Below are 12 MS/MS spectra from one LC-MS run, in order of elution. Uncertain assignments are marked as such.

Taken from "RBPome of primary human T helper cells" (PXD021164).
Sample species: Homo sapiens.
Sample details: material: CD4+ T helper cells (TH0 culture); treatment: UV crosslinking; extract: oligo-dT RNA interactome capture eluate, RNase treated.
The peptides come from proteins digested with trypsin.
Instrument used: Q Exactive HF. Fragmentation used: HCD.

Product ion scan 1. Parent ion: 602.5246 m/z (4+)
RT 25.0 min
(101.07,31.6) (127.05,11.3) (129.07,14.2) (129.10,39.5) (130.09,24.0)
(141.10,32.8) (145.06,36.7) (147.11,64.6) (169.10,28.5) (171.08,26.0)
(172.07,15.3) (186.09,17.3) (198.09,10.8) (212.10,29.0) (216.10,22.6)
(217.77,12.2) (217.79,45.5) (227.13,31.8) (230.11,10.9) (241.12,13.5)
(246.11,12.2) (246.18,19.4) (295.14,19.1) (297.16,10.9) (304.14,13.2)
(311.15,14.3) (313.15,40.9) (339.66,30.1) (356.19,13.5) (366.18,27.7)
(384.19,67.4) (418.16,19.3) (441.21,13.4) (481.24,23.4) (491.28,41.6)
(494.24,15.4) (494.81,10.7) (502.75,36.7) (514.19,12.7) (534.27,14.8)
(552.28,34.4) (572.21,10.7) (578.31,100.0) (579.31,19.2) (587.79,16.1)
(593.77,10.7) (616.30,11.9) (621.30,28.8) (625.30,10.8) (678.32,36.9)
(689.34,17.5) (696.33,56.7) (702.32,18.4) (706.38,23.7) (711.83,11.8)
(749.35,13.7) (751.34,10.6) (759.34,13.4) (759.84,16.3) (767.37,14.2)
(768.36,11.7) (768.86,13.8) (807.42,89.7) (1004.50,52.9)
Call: no peptide assigned

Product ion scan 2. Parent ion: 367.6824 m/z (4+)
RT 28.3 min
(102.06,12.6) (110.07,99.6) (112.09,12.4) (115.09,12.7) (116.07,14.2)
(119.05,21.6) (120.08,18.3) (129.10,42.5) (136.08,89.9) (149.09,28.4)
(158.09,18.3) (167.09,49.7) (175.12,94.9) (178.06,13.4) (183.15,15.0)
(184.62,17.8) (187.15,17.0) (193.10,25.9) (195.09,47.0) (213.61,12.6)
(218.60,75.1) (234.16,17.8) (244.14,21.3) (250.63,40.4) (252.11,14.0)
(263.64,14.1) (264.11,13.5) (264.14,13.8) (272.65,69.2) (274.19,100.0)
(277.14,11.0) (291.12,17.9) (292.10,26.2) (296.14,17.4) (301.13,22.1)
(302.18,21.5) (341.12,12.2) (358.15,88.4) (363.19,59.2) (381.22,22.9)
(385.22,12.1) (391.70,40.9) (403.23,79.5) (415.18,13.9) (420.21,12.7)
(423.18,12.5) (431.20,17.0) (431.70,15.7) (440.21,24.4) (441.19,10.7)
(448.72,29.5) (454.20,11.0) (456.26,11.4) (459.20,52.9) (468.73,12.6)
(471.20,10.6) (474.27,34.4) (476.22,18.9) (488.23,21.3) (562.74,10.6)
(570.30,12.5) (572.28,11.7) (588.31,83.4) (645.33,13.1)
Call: YH[Carbamidomethyl]TINGHNAEVR 60%; or [Carbamidomethyl]-YHTINGHNAEVR 15%
Fragment ions for the first candidate:
102.06: immonium E
110.07: immonium H
112.09: immonium R-NH3
136.08: immonium Y
158.09: y1-NH3
167.09: int(GH-CO)
175.12: y1
195.09: int(GH)
252.11: int(HN)
274.19: y2
296.14: int(H[Carbamidomethyl]T)
358.15: b2
363.19: y6++
385.22: y3-H2O
391.70: y7++
403.23: y3
431.20: a3
440.21: y8-NH3++
441.19: b3-H2O
448.72: y8++
456.26: y4-H2O
459.20: b3
474.27: y4
570.30: y5-H2O
572.28: b4
588.31: y5

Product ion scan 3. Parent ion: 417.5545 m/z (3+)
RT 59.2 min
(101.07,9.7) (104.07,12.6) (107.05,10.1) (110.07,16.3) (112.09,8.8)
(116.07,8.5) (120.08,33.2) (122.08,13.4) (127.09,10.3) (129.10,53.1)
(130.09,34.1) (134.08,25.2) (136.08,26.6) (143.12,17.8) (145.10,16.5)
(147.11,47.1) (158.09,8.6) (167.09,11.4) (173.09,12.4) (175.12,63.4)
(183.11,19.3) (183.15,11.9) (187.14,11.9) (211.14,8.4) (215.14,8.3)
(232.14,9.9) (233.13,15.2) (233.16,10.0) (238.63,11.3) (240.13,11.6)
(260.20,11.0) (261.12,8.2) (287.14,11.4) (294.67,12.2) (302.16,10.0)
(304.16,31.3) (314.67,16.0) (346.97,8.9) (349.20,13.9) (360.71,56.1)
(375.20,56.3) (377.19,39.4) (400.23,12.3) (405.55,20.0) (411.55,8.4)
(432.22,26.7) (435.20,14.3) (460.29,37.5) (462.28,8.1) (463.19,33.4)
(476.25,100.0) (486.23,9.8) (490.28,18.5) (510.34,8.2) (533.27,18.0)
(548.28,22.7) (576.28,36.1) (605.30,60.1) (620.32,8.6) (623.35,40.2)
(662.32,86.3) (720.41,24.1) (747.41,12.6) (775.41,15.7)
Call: [Carbamidomethyl]-RYLDGLTAER 55%
Fragment ions:
112.09: immonium R-NH3
136.08: immonium Y
158.09: y1-NH3
175.12: y1
238.63: y4++
287.14: y2-NH3
304.16: y2
314.67: y6-H2O++
349.20: a2
375.20: y3
377.19: b2
411.55: p-H2O+++
462.28: a3
476.25: y4
490.28: b3
605.30: b4
662.32: b5
747.41: a6
775.41: b6

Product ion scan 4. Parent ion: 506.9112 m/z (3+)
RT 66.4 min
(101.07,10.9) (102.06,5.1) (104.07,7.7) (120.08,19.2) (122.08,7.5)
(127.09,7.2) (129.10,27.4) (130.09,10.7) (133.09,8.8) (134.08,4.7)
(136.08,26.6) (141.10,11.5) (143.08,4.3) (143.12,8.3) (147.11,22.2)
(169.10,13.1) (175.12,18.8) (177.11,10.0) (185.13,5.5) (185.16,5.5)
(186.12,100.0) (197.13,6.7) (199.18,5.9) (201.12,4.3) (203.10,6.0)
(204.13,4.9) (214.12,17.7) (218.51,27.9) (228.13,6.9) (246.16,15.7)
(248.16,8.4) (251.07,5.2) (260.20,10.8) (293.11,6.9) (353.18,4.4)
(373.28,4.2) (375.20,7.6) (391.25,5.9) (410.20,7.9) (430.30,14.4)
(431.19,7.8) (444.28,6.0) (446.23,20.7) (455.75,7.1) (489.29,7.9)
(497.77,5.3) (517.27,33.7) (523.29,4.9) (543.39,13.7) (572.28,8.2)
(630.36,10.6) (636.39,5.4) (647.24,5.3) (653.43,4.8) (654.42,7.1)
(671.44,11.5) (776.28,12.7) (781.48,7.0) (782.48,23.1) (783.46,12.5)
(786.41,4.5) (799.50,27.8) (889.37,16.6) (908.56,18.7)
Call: SSH[Carbamidomethyl]YDELLAAEAR 40%; or [Carbamidomethyl]-SSHYDELLAAEAR 20%; or SSHYD[Carbamidomethyl]ELLAAEAR 10%
Fragment ions for the first candidate:
102.06: immonium E
136.08: immonium Y
175.12: y1
246.16: y2
375.20: y3
446.23: y4
517.27: y5
630.36: y6
647.24: b5
776.28: b6
889.37: b7

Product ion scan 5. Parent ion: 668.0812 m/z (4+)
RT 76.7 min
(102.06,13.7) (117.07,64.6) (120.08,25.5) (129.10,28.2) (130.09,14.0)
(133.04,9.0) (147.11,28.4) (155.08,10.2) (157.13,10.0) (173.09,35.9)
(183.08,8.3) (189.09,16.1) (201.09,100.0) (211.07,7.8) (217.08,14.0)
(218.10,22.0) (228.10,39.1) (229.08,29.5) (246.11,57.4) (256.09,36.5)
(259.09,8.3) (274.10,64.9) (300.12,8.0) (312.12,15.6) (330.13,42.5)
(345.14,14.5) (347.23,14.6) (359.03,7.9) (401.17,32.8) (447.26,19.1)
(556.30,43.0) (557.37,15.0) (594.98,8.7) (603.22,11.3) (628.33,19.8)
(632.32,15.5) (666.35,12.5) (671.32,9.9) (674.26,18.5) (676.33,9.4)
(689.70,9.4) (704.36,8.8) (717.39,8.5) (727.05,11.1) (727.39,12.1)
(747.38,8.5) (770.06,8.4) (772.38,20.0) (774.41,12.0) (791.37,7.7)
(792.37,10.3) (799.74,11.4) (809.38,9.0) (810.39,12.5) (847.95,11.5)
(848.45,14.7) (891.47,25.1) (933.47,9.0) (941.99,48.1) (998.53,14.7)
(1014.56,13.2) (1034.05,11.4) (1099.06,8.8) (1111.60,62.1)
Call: SE[Carbamidomethyl]AEEAITSFNGHKPPGSSEPITVK 50%; or [Carbamidomethyl]-SEAEEAITSFNGHKPPGSSEPITVK 20%
Fragment ions for the first candidate:
102.06: immonium E
120.08: immonium F
129.10: y1-H2O
130.09: y1-NH3
147.11: y1
155.08: int(PG)
173.09: int(AE-CO)
183.08: int(AE-H2O)
189.09: int(TS)
201.09: int(AE)
217.08: int(SE)
246.11: a2
256.09: b2-H2O
259.09: int(EE)
274.10: b2
312.12: int(AEE-H2O)
330.13: int(AEE)
345.14: b3
347.23: y3
401.17: int(AEEA)
556.30: y11++
557.37: y5
603.22: b5
628.33: y18+++
674.26: b6
689.70: y20+++
717.39: y14++
774.41: y15++
847.95: y16++
848.45: y16++ isotope
891.47: y17++
933.47: y18-NH3++
941.99: y18++
998.53: y19++
1014.56: y10
1034.05: y20++
1111.60: y11

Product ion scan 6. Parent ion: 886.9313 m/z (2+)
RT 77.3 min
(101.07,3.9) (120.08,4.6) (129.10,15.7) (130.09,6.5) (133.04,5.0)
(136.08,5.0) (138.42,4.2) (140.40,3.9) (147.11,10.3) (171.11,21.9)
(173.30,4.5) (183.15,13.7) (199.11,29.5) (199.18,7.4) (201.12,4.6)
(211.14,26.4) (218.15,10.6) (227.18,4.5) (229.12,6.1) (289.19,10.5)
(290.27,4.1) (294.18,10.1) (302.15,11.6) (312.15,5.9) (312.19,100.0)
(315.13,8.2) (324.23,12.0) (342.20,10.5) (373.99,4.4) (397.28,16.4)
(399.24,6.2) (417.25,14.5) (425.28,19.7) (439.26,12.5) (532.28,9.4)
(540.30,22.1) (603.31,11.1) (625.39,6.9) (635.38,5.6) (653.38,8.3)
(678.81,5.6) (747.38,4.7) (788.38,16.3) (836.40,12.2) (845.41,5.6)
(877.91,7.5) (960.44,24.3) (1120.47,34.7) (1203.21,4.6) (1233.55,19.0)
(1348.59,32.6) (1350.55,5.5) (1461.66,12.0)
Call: TPLIDLC[Carbamidomethyl]D[Carbamidomethyl]GQADQAAK 70%
Fragment ions:
101.07: immonium Q
129.10: y1-H2O
130.09: y1-NH3
133.04: immonium C(cam)
147.11: y1
171.11: a2
183.15: int(PL-CO)
199.11: b2
199.18: int(LI-CO)
201.12: y2-NH3
211.14: int(PL)
218.15: y2
227.18: int(LI)
229.12: int(ID)
289.19: y3
294.18: b3-H2O
312.19: b3
315.13: int(QAD)
324.23: int(PLI)
342.20: int(LID)
397.28: a4
399.24: y4-H2O
417.25: y4
425.28: b4
439.26: int(PLID)
532.28: y5
540.30: b5
603.31: y6
635.38: b6-H2O
653.38: b6
788.38: y8
836.40: y15++
960.44: y9
1120.47: y10
1233.55: y11
1348.59: y12
1461.66: y13

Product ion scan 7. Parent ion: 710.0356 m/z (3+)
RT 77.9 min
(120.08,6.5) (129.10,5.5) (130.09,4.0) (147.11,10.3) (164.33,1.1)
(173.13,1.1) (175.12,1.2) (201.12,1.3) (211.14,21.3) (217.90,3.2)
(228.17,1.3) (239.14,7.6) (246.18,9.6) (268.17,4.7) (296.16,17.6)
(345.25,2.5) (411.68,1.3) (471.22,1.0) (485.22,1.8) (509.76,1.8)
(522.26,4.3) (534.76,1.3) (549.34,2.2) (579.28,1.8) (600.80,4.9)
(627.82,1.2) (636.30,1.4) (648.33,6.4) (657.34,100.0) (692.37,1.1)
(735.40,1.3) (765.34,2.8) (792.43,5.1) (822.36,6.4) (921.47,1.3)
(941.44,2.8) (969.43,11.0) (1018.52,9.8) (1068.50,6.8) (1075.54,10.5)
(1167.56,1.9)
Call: not identified

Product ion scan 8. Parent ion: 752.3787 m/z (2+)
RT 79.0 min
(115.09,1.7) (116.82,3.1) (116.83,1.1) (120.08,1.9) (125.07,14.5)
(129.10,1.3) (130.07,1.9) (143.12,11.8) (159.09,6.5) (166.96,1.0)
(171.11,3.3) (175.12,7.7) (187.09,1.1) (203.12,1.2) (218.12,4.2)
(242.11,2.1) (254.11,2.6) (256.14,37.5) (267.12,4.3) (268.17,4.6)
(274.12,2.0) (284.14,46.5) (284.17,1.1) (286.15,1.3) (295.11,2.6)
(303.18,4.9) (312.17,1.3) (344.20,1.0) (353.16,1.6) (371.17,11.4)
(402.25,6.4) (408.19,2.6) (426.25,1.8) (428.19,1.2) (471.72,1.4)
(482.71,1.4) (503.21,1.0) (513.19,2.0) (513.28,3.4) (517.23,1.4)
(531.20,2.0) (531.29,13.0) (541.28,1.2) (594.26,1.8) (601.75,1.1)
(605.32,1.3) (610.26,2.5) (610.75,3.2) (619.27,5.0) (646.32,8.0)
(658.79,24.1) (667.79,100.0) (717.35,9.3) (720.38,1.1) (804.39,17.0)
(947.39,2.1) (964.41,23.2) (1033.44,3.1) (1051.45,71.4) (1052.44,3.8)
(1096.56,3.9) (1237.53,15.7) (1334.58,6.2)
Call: no peptide assigned

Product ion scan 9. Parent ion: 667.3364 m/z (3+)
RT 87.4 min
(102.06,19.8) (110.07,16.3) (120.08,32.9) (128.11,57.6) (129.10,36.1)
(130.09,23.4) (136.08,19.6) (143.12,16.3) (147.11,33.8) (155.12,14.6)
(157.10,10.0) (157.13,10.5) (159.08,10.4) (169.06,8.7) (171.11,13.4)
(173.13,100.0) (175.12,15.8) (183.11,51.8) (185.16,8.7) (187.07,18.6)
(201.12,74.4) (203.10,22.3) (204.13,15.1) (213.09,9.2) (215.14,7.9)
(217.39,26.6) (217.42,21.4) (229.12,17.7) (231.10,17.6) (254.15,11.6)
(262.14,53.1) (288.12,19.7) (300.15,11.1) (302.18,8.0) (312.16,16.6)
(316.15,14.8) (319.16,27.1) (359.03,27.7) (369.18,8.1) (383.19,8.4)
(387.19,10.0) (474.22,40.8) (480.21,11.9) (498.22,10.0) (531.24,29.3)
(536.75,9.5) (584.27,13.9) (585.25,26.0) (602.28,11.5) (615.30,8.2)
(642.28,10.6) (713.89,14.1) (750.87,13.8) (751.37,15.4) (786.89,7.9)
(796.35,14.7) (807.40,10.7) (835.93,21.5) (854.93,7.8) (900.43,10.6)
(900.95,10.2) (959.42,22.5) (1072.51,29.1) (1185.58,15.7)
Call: VTEGLTDVILYH[Carbamidomethyl]QPDDK 75%
Fragment ions:
102.06: immonium E
110.07: immonium H
129.10: y1-H2O
130.09: y1-NH3
136.08: immonium Y
143.12: int(GL-CO)
147.11: y1
159.08: int(EG-CO)
169.06: int(EG-H2O)
171.11: int(GL)
173.13: a2
183.11: b2-H2O
187.07: int(EG)
201.12: b2
203.10: int(TE-CO)
213.09: int(PD)
215.14: int(LT)
231.10: int(TE)
262.14: y2
288.12: int(TEG)
300.15: int(EGL)
312.16: b3-H2O
316.15: int(TDV)
369.18: b4-H2O
387.19: b4
474.22: y4
480.21: y7++
536.75: y8++
584.27: y5-H2O
585.25: y5-NH3
602.28: y5
750.87: y12++
751.37: y12++ isotope
796.35: y6
807.40: y13++
835.93: y14++
900.43: y15++
959.42: y7
1072.51: y8
1185.58: y9

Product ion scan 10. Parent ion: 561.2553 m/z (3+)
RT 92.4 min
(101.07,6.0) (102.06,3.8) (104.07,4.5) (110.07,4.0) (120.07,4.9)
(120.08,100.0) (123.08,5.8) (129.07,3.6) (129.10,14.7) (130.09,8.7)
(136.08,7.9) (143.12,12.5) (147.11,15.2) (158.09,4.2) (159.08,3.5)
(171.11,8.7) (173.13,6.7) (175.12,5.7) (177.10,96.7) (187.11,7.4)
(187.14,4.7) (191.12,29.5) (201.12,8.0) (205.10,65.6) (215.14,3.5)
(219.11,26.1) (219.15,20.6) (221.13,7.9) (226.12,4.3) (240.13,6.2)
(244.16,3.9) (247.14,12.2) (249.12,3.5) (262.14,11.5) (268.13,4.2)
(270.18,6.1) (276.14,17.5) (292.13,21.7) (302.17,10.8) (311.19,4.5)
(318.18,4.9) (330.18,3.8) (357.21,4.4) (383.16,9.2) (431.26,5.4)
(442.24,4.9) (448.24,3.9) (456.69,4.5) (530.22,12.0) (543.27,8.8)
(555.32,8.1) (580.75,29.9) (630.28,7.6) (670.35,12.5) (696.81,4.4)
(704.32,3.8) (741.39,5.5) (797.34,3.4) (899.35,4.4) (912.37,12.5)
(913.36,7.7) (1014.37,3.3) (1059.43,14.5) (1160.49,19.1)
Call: GFAFVTFDD[Dehydrated]HDSVDK 35%; or GFAFVTFDDHD[Dehydrated]SVDK 35%; or GFAFVTFD[Dehydrated]DHDSVDK 15%
Fragment ions for the first candidate:
110.07: immonium H
120.08: immonium F
129.10: y1-H2O
130.09: y1-NH3
147.11: y1
173.13: int(VT-CO)
177.10: a2
187.11: int(SV)
191.12: int(FA-CO)
201.12: int(VT)
205.10: b2
219.11: int(FA)
219.15: int(FV-CO)
221.13: int(TF-CO)
247.14: int(FV)
249.12: int(TF)
262.14: y2
276.14: b3
318.18: int(AFV)
448.24: y4
456.69: y8++
530.22: y9++
580.75: y10++
630.28: y11++
797.34: y7
912.37: y8
1059.43: y9
1160.49: y10

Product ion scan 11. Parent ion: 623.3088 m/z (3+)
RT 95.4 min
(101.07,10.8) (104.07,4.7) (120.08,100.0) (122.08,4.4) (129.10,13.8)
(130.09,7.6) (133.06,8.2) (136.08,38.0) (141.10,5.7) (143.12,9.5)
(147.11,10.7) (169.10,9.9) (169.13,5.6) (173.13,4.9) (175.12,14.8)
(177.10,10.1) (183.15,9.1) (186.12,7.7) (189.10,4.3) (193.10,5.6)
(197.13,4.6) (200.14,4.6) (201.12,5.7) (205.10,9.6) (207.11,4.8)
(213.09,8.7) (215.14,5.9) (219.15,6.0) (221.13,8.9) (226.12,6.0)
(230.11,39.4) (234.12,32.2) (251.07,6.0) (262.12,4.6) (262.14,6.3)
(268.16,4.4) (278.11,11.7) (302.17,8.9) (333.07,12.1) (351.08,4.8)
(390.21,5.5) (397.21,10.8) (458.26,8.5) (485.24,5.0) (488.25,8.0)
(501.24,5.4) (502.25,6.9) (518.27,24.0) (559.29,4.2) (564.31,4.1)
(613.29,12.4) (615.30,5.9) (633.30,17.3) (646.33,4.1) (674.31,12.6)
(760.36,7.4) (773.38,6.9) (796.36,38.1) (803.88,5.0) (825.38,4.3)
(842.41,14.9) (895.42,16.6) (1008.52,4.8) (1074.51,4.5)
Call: [Carbamidomethyl]-YGPIADVSIVYDQQSR 70%
Fragment ions:
101.07: immonium Q
136.08: immonium Y
175.12: y1
193.10: a1
268.16: int(GPI)
278.11: b2
390.21: y3
397.21: int(PIAD)
488.25: b4
501.24: y4-NH3
518.27: y4
559.29: b5
633.30: y5
674.31: b6
773.38: b7
796.36: y6
842.41: b8-H2O
895.42: y7
1008.52: y8

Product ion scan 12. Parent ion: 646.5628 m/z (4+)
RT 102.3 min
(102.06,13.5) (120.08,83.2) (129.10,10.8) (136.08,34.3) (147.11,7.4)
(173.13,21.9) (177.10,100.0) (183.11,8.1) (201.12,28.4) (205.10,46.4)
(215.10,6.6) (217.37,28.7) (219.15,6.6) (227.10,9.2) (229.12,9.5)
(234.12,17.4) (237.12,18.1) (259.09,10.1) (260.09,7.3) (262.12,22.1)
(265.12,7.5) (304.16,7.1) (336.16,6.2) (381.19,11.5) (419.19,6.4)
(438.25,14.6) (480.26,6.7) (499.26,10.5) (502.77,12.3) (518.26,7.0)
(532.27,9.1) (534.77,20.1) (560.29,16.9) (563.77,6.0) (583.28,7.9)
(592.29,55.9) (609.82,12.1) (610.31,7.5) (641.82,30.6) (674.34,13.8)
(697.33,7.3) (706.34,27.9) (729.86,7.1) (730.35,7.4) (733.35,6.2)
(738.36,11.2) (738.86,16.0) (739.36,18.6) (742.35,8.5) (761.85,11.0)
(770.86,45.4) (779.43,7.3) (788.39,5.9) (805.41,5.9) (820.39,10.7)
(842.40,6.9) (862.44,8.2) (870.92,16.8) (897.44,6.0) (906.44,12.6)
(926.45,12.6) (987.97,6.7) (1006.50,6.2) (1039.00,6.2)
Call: GFGFVTYATVEEVDAAM[Oxidation]NARPH[Carbamidomethyl]K 70%
Fragment ions:
102.06: immonium E
120.08: immonium F
129.10: y1-H2O
136.08: immonium Y
147.11: y1
173.13: int(VT-CO)
177.10: a2
183.11: int(VT-H2O)
201.12: int(VT)
205.10: b2
215.10: int(VD)
229.12: int(VE)
234.12: a3
237.12: int(TY-CO)
259.09: int(EE)
262.12: b3
265.12: int(TY)
304.16: int(GFV)
336.16: int(TYA)
438.25: y3
499.26: y8++
502.77: y9-CH4SO++
534.77: y9++
560.29: y10-CH4SO++
583.28: y10-H2O++
592.29: y10++
609.82: y11-CH4SO++
641.82: y11++
674.34: y12-CH4SO++
697.33: y12-H2O++
706.34: y12++
738.86: y13-CH4SO++
739.36: y13-CH4SO++ isotope
761.85: y13-H2O++
770.86: y13++
779.43: y6
820.39: y14++
870.92: y15++
897.44: y16-H2O++
906.44: y16++
987.97: y17++